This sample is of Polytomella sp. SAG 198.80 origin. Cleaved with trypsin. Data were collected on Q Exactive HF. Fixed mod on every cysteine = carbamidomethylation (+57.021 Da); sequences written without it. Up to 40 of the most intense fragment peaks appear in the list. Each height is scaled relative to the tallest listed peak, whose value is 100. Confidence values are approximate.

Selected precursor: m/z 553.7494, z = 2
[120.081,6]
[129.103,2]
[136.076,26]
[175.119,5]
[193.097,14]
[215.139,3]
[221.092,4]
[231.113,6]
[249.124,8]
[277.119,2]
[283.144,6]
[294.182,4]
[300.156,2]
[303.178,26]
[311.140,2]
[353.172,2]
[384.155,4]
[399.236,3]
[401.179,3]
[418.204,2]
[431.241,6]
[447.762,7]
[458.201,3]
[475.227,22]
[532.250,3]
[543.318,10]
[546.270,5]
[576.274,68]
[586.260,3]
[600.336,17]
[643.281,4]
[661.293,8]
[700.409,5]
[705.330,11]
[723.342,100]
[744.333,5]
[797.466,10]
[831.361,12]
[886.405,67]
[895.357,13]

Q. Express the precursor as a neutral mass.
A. Computed: 1105.484 Da. Method: (m/z − 1.00728) × 2.

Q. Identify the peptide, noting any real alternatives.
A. GYYFTGDGAR
P(correct): 99%

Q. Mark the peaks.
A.
120.081 → imm F
136.076 → imm Y
175.119 → y_1
193.097 → a_2
221.092 → b_2
231.113 → FT-H2O internal
249.124 → FT internal
283.144 → YF-CO internal
303.178 → y_3
311.140 → YF internal
353.172 → y_7-H2O++
384.155 → b_3
401.179 → y_4-NH3
418.204 → y_4
458.201 → y_5-NH3
475.227 → y_5
576.274 → y_6
705.330 → y_7-H2O
723.342 → y_7
886.405 → y_8
Probably co-isolated: EFLEGANSM[+15.9949]DDHFK, 3+, precursor 552.57. Ions: b_2 277.119, y_2 294.182, y_3 431.241, y_4 546.270, y_5 661.293, y_7 895.357